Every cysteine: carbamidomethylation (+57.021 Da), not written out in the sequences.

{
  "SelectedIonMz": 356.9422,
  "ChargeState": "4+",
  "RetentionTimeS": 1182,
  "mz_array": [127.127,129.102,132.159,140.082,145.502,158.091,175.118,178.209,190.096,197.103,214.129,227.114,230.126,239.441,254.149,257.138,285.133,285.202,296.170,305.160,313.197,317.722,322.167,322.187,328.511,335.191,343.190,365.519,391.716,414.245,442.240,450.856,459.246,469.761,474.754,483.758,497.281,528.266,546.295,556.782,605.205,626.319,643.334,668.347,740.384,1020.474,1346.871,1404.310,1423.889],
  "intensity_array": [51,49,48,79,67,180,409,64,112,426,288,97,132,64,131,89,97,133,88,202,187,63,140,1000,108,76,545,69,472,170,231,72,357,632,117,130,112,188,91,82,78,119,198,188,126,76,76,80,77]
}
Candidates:
1. GRVESRPPSHFR (prob. 0.99)
Protein: Anaerobic ribonucleoside-triphosphate reductase (Fjoh_4058, A5FCK4)
Position in protein: 193-204
Taxon: Flavobacterium johnsoniae
Neutral mass: 1423.740 Da
Residues whose order the peaks leave open: G1-R2, S5-R6, P8-S9
Fragment ions:
y2: 322.187
b6(2+): 343.190
b7(2+): 391.716
b2-NH3: 197.103
y1: 175.118
y3: 459.246
b2: 214.129
b4: 442.240
y2-NH3: 305.160
y5: 643.334
y4-H2O: 528.266
b6-NH3: 668.347
b3: 313.197
y1-NH3: 158.091
a4: 414.245
y5(2+): 322.167
a3: 285.202
y3(2+): 230.126
b9(2+): 483.758
y6: 740.384
b9-H2O(2+): 474.754
y8(3+): 328.511
int. HF: 285.133
int. HF-CO: 257.138
b3-NH3: 296.170
y9(2+): 556.782

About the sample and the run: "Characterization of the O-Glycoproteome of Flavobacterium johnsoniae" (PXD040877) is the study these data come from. Species sampled: Flavobacterium johnsoniae UW101. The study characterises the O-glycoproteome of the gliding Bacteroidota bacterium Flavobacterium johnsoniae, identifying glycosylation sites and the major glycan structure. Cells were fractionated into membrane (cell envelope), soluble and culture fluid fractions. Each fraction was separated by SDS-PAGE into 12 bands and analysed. Experimental condition: strain: UW101; extract: SDS-PAGE gel bands, trypsin digest. The proteins were cleaved with trypsin. Acquired on Orbitrap Fusion Lumos.